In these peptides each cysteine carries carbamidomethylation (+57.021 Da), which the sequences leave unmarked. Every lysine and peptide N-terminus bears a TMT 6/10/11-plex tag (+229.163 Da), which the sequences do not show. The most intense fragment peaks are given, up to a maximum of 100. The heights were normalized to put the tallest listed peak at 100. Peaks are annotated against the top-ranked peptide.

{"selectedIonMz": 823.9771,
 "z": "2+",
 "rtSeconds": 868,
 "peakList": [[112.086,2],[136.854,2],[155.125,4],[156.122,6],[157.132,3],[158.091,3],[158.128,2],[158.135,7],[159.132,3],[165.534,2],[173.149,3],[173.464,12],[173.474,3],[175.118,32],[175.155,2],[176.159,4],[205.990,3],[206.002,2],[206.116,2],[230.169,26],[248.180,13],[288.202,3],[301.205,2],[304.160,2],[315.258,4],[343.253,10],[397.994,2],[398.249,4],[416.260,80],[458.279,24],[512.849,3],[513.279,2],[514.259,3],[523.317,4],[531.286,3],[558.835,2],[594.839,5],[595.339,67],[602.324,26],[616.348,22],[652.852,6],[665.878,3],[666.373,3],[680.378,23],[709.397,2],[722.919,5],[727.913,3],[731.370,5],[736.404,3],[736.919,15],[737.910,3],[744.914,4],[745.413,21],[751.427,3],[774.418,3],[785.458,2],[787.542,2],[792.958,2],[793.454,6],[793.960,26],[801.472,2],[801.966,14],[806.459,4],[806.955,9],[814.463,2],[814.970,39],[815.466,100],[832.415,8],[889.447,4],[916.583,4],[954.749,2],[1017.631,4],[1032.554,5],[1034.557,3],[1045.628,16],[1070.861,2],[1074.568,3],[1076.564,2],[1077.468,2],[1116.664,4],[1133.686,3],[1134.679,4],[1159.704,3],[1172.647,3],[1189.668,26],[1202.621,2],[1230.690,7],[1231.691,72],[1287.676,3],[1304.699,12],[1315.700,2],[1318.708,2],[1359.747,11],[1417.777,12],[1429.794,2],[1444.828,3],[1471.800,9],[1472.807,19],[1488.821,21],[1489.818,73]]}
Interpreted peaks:
- 175.118: y1
- 288.202: y2
- 416.260: y3
- 531.286: y4
- 602.324: y5
- 731.370: y6
- 832.415: y7
- 1189.668: y8
- 595.339: y8²⁺
- 1304.699: y9
- 652.852: y9²⁺
- 343.253: b1
- 458.279: b2
- 916.583: b4
- 1045.628: b5
- 523.317: b5²⁺
- 1116.664: b6
- 558.835: b6²⁺
- 1231.691: b7
- 616.348: b7²⁺
- 1359.747: b8
- 680.378: b8²⁺
- 736.919: b9²⁺
- 158.091: y1-NH3
- 398.249: y3-H2O
- 513.279: y4-H2O
- 514.259: y4-NH3
- 1172.647: y8-NH3
- 1287.676: y9-NH3
- 727.913: b9-H2O²⁺
- 315.258: a1
- 787.542: a3
- 1017.631: a5
- 814.970: parent-H2O²⁺
- 815.466: parent-NH3²⁺
- 112.086: imm. R-NH3
- 230.169: cleaved tag
Likeliest peptide: LDKTEADQIR
ID confidence: 0.99
Close rivals: -
Modified residues: only the fixed ones | Molecular formula: C65[13C]8H125N17[15N]2O23 | Precursor mass error: -0.5 ppm | Backbone bonds with an ion: 9 of 9 | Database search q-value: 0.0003 | Neutral mass: 1645.940 Da | Order not fixed by the main ion series: none

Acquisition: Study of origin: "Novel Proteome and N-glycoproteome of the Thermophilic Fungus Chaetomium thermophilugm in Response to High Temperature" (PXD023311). The sample originates from Thermochaetoides thermophila. Sample details: strain: CGMCC 3.17990; material: mycelium; medium: CCM medium; time: 3 days growth; temperature: 30, 50 and 55 °C mixed in one TMT set; fraction: 12. Digestion was done with trypsin. Acquisition details: instrument Q Exactive Plus, fragmentation HCD.